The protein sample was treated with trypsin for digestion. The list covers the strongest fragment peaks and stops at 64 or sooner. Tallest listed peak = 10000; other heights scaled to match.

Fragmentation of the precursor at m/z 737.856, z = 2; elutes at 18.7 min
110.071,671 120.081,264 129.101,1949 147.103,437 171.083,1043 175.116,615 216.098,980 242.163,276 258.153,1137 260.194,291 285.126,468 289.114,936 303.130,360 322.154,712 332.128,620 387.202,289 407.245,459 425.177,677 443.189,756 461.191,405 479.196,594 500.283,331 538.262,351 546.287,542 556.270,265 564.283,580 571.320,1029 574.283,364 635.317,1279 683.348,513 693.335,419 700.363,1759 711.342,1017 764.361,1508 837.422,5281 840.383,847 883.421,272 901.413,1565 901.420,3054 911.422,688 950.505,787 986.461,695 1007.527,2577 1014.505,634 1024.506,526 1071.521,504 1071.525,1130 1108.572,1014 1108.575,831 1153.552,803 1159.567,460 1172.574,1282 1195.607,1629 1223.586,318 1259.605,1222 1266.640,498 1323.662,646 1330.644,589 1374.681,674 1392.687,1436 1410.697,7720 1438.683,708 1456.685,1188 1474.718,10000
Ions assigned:
322.154,y2 +M(ox)R
564.283,y4 +LE
635.317,y5 +A
764.361,y6 +E
901.420,y7 +H
1014.505,y8 +I
1071.525,y9 +G
1172.574,y10 +T
1259.605,y11 +S
1330.644,y12 +A
216.098,b3 +SGA
303.130,b4 +S
574.283,b7 +TGI
711.342,b8 +H
840.383,b9 +E
911.422,b10 +A
1024.506,b11 +L
1153.552,b12 +E
387.202,y3-CH4SO
500.283,y4-CH4SO
571.320,y5-CH4SO
700.363,y6-CH4SO
837.422,y7-CH4SO
950.505,y8-CH4SO
1007.527,y9-CH4SO
1108.575,y10-CH4SO
1195.607,y11-CH4SO
1266.640,y12-CH4SO
1323.662,y13-CH4SO
443.189,b6-H2O
556.270,b7-H2O
693.335,b8-H2O
546.287,a7
683.348,a8
883.421,a10
110.071,immonium H
Candidate sequences:
1) SGASTGIHEALEM(ox)R 0.99
Calculated monoisotopic mass: 1473.6882 Da
Explained intensity: 50%
Cleavages seen: 11 of 13
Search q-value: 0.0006
Precursor neutral mass: 1473.697 Da
Cleavage: one end was not made by the enzyme
Residues whose order the peaks leave open: S1-G2, M13-R14